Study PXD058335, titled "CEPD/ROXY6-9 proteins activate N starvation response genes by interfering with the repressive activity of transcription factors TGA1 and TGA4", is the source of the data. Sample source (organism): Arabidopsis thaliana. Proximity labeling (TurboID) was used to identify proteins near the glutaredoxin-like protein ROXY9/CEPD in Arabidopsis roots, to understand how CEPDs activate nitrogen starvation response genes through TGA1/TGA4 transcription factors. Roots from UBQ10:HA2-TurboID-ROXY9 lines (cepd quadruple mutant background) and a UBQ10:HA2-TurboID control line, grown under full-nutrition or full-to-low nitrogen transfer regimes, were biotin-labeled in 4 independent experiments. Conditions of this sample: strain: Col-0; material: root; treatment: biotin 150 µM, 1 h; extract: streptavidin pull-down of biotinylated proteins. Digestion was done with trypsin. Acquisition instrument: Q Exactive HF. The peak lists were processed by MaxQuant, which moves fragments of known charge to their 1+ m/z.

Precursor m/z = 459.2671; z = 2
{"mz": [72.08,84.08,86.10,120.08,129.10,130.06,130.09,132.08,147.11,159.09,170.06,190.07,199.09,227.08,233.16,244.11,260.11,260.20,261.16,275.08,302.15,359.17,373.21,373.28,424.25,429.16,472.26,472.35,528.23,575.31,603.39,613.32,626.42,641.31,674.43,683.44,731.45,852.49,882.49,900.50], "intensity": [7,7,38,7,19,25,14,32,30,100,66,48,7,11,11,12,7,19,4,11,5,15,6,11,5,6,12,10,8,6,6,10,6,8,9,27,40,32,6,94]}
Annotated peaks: 147.11 = y1 | 260.20 = y2 | 373.28 = y3 | 472.35 = y4 | 603.39 = y5 | 674.43 = y6 | 731.45 = y7 | 244.11 = b2 | 129.10 = y1-H2O | 130.09 = y1-NH3 | 260.11 = GAM internal | 302.15 = AMV internal | 359.17 = GAMV internal | 72.08 = immonium V | 84.08 = immonium K-NH3 | 86.10 = immonium L/I | 159.09 = immonium W
What it could be:
  WGAMVIIK - 99%
Bonds covered: 7 of 7; Order not fixed by the main ion series: none